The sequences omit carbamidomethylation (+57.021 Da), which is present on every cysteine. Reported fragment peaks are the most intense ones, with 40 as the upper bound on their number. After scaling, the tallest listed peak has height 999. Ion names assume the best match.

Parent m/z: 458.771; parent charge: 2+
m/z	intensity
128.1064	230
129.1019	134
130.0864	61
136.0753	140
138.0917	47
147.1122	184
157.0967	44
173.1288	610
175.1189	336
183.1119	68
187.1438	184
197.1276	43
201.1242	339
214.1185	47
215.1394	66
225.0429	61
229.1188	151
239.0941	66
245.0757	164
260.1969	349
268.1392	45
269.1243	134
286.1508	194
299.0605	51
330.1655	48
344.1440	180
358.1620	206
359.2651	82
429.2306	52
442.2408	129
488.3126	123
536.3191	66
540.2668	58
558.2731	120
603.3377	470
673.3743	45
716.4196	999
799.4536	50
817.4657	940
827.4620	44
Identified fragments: y1 +K = 147.1122 | y2 +I = 260.1969 | y3 +V = 359.2651 | y4 +E = 488.3126 | y5 +D = 603.3377 | y6 +L = 716.4196 | y7 +T = 817.4657 | b2 +VT = 201.1242 | b4 +LD = 429.2306 | b5 +E = 558.2731 | y1-H2O = 129.1019 | y1-NH3 = 130.0864 | y7-H2O = 799.4536 | b2-H2O = 183.1119 | b5-H2O = 540.2668 | a2 = 173.1288 | int. TL-CO = 187.1438 | int. TL-H2O = 197.1276 | int. TL = 215.1394 | int. LD = 229.1188 | int. DE = 245.0757 | int. TLD = 330.1655 | int. DEV = 344.1440 | int. LDE = 358.1620
Interpretation: VTLDEVIK
Conf.: 99%
Theoretical neutral mass: 915.5277 Da; Share of listed intensity explained: 77%; Bonds covered: 7 of 7; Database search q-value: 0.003; Observed mass: 915.527 Da; Specificity: one end was not made by the enzyme

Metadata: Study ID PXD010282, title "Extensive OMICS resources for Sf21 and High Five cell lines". Species listed for the study: Spodoptera frugiperda and Trichoplusia ni. Recorded for this sample: strain: High Five; material: cells; extract: tryptic peptides, high pH reversed-phase prefractionated; method: MaxQuant Andromeda peak list, HCD FTMS. The digestion used trypsin. Where isotope peaks gave a fragment's charge, it was converted to its singly charged m/z.